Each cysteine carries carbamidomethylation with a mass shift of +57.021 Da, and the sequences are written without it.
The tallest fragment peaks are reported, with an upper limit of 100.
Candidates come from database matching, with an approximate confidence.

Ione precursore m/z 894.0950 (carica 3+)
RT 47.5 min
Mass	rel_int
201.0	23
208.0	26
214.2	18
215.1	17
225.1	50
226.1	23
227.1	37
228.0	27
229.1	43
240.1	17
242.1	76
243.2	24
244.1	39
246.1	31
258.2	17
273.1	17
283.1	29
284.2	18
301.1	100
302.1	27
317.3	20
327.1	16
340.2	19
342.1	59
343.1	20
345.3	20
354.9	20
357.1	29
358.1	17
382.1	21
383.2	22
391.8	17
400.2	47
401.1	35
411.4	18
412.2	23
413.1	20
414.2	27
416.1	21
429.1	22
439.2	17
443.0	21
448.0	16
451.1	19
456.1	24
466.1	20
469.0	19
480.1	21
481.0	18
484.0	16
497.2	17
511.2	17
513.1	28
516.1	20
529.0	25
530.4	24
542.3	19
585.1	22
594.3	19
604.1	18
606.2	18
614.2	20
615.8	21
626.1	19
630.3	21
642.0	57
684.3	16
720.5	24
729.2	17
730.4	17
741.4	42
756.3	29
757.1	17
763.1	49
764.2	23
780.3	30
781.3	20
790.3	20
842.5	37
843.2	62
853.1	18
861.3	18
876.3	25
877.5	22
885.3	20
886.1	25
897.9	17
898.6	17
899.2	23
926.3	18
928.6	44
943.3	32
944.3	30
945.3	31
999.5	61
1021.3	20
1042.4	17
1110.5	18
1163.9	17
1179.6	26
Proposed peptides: {"IQDGQVDLQPEDYHVYWNYAVK": 0.99}
Molecular formula: C123H174N30O38; Calculated mass: 2679.2605 Da; Matched intensity: 21%; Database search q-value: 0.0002; Order not fixed by the main ion series: I1-Q2, V6-D7, L8-Q9, P10-E11, D12-Y13, N18-Y19, V21-K22
Fragment assignments: 225.1: b2-NH3; 229.1: y2-NH3; 242.1: b2; 246.1: y2; 317.3: y3; 357.1: b3; 414.2: b4; 542.3: b5; 594.3: y5; 729.2: y11++; 756.3: b7; 757.1: b7 isotope; 780.3: y6; 842.5: y13++; 926.3: y7-NH3; 943.3: y7; 1042.4: y8; 1179.6: y9

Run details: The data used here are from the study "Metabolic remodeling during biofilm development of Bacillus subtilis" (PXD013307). The sample comes from Bacillus subtilis subsp. subtilis NCIB 3610 = ATCC 6051 = DSM 10. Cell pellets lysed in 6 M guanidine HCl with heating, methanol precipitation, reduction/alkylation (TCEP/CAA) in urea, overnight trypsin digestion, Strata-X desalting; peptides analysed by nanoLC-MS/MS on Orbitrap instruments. Protein digestion was performed with trypsin. Fragmentation used: HCD. Fragment tolerance: 0.5 m/z.